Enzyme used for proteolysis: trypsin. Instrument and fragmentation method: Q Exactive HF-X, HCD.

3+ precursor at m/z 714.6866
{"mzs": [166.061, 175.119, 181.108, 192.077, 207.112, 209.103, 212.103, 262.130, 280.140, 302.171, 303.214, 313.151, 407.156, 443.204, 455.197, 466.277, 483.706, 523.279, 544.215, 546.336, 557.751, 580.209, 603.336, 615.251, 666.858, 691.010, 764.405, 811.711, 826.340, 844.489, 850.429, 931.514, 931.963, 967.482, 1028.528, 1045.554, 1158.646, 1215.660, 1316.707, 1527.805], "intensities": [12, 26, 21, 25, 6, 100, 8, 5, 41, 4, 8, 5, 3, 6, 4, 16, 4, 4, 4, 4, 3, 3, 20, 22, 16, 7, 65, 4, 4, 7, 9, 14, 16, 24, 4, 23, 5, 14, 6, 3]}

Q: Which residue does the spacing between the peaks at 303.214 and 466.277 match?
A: gap=163.063; residue=tyrosine (Y); residue mass=163.063

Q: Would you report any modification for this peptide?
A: Nope.

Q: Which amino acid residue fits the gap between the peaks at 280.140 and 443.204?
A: A difference of 163.064 is observed; it matches tyrosine (Y), residue mass 163.063.

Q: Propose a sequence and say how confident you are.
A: AHAYGDPNTGLNSQLHYKR [99%]

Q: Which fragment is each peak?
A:
mz,ion
175.119,y1+
181.108,a2+
209.103,b2+
212.103,PN internal
262.130,b3-H2O+
280.140,b3+
302.171,y4++
303.214,y2+
313.151,PNT internal
407.156,AYGD internal
443.204,b4+
455.197,b9-H2O++
466.277,y3+
483.706,b10-H2O++
523.279,y8++
603.336,y4+
615.251,b6+
691.010,y18+++
764.405,y13++
850.429,y15++
931.514,y7+
931.963,y16++
967.482,y17++
1028.528,y8-NH3+
1045.554,y8+
1158.646,y9+
1215.660,y10+
1316.707,y11+
1527.805,y13+